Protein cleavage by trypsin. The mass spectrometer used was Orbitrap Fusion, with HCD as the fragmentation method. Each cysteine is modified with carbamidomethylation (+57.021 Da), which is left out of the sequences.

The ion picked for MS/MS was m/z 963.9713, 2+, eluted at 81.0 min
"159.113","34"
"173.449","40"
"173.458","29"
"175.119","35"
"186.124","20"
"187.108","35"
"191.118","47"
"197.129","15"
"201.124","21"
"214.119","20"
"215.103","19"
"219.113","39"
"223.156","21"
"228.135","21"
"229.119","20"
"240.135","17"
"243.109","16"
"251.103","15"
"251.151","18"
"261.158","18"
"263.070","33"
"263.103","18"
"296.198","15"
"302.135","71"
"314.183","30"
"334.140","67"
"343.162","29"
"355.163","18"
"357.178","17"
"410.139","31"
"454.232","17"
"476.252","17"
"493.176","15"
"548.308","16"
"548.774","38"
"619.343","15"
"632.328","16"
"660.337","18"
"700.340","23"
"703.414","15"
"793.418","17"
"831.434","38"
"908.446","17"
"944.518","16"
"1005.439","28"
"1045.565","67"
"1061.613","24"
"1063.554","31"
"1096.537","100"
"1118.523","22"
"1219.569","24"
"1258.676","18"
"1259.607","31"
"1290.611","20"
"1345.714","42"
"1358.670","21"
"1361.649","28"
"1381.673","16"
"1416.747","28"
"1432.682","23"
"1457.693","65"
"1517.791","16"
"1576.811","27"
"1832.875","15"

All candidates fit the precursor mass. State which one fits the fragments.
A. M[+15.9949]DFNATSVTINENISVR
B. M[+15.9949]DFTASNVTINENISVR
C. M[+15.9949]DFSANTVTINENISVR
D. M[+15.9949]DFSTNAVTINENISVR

Select B (M[+15.9949]DFTASNVTINENISVR).

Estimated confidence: very likely
Annotation: y1 (175.119) | y7 (831.434) | y8 (944.518) | y9 (1045.565) | y11 (1258.676) | y12 (1345.714) | y13 (1416.747) | y14 (1517.791) | b2 (263.070) | b3 (410.139) | b4-H2O (493.176)